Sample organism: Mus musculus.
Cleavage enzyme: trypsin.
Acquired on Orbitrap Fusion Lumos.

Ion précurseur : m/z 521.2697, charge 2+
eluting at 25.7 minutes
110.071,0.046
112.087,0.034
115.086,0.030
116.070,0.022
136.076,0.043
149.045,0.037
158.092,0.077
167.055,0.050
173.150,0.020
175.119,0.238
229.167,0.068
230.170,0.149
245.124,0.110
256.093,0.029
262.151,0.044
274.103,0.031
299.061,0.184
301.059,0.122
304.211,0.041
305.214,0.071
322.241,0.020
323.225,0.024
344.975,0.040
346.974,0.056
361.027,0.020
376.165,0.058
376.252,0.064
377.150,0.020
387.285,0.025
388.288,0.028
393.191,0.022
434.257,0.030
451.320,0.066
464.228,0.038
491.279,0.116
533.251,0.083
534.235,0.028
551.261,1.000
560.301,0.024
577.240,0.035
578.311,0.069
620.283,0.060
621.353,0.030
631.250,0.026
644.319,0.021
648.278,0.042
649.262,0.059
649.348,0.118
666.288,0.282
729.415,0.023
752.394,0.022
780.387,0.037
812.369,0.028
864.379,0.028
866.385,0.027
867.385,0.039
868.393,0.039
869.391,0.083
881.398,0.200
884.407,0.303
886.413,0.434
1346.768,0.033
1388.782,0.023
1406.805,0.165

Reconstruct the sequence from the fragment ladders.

Precursor neutral mass is 1040.525 Da (m/z 521.2697, charge state 2+).

The y ions, taken from the C-terminus, build up from water plus a proton (19.018):
y1 175.119: +156.101 = R
y2 262.151: +87.032 = S
y3 393.191: +131.040 = M
y4 464.228: +71.037 = A
y5 551.261: +87.033 = S
y6 666.288: +115.027 = perhaps D
Delta (MH+ - last y): 375.24 = A with the terminal +304.21

b series, N-terminal residue first, counted from a proton (1.007):
b1 376.252: +375.245 = A with the terminal +304.21
b2 491.279: +115.027 = perhaps D
b3 578.311: +87.032 = S
b4 649.348: +71.037 = A
b5 780.387: +131.039 = M
Interval from the last b ion to the full peptide (MH+ less H2O): 243.13 = a gap that could be R + S

These singly charged ions give only part of the sequence: [TMTpro]-A<115.027>SAMSR.

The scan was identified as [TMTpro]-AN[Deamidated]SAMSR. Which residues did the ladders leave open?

115.027 = N[Deamidated] (calculated 115.027)
Peptide mass: 1040.525 Da (calculated).

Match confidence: 0.99
Peak labels:
y1 175.119
y2 262.151
y3 393.191
y4 464.228
y5 551.261
y6 666.288
b1 376.252
b2 491.279
b3 578.311
b4 649.348
b5 780.387
y1-NH3 158.092
y2-NH3 245.124
y3-NH3 376.165
y5-H2O 533.251
y5-NH3 534.235
y6-H2O 648.278
y6-NH3 649.262
b3-H2O 560.301
a4 621.353
a5 752.394
int. N[Deamidated]SA-H2O 256.093
int. N[Deamidated]SA 274.103
int. SAMS 377.150
imm. R-NH3 112.087
intact tag 305.214